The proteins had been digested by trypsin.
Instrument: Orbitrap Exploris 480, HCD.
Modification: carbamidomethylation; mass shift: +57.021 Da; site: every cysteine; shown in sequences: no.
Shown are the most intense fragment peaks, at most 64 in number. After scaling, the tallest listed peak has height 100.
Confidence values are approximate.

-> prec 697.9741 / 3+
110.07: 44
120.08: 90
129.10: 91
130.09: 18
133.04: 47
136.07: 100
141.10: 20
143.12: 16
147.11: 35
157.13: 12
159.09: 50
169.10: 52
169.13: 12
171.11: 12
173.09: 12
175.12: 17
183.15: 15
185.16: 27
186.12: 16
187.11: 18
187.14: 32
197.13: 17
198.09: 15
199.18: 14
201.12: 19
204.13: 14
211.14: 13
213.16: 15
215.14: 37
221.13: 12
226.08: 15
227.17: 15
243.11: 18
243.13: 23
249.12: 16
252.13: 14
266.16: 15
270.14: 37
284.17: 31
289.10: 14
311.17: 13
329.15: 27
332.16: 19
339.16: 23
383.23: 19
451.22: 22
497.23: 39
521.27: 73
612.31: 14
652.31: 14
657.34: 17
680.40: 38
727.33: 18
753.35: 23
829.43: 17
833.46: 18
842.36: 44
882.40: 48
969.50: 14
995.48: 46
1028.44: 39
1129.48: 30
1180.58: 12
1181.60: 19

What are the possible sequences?
QNLATFCQTWDDDNVHK
How sure: 99%

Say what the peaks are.
147.11 y1
284.17 y2
612.31 y5
727.33 y6
842.36 y7
1028.44 y8
1129.48 y9
243.11 b2
129.10 y1-H2O
130.09 y1-NH3
266.16 y2-H2O
226.08 b2-NH3
339.16 b3-NH3
657.34 b6-H2O
329.15 int. DNV
110.07 H immonium
120.08 F immonium
133.04 C(cam) immonium
159.09 W immonium

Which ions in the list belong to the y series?
y1, y2, y5, y6, y7, y8 and y9.

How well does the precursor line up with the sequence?
We calculate m/z 697.9778, so the error is -5.3 ppm.

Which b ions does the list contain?
b2.

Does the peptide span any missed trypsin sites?
No missed sites.